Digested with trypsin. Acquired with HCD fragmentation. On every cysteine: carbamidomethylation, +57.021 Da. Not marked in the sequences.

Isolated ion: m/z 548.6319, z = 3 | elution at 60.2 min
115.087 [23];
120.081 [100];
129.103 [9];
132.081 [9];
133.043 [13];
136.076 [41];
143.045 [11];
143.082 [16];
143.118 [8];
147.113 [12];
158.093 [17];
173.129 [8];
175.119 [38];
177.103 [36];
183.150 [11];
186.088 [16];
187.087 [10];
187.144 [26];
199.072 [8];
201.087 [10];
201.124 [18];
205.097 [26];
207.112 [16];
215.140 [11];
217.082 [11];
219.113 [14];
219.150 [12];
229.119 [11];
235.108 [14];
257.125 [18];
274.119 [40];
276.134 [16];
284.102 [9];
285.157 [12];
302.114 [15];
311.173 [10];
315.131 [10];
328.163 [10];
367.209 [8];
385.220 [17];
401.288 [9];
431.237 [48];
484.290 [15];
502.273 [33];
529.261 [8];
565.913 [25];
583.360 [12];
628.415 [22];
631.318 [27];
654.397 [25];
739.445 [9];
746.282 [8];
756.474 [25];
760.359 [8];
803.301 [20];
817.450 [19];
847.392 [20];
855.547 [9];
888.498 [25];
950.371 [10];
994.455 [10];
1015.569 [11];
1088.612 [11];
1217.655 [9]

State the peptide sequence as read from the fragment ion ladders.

Precursor neutral mass is 1642.874 Da (m/z 548.6319, charge state 3+).

We read the y series from the C-terminus, starting from water plus a proton (19.018):
y1 147.113: +128.095 = K
y3 385.220: +238.107 = a mass that would fit H + T
y4 484.290: +99.070 = V
y5 583.360: +99.070 = V
y6 654.397: +71.037 = A
y7 817.450: +163.053 = Y
y8 888.498: +71.048 = A
y10 1088.612: +200.114 = a mass that would fit L/I + S, or T + V
y11 1217.655: +129.043 = E
Beyond the last y ion, up to the whole peptide (MH+): 426.23 = an open gap

With a proton (1.007) as the starting point, the b ladder from the N-terminus reads:
b2 143.082: +142.075 = a mass that would fit A + A
b3 257.125: +114.043 = N
b4 328.163: +71.038 = A

Given the precursor mass, the b ion at 328.163 and the y ion at 1217.655 break bonds that are 99.07 apart: V

Sequence with mass gaps: {142.075}NAVE{200.114}AYAVV{238.107}K.

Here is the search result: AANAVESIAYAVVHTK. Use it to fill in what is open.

- AA: calculated 142.074, observed 142.075
- SI: calculated 200.116, observed 200.114
- HT: calculated 238.107, observed 238.107
Whole peptide: calculated 1642.868 Da, measured 1642.874.

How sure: 99%
Peak labels: 115.087 a2 | 129.103 y1-H2O | 136.076 Imm-Y | 143.082 b2 | 147.113 y1 | 257.125 b3 | 285.157 internal-NAV | 328.163 b4 | 367.209 y3-H2O | 385.220 y3 | 484.290 y4 | 583.360 y5 | 654.397 y6 | 817.450 y7 | 888.498 y8 | 1088.612 y10 | 1217.655 y11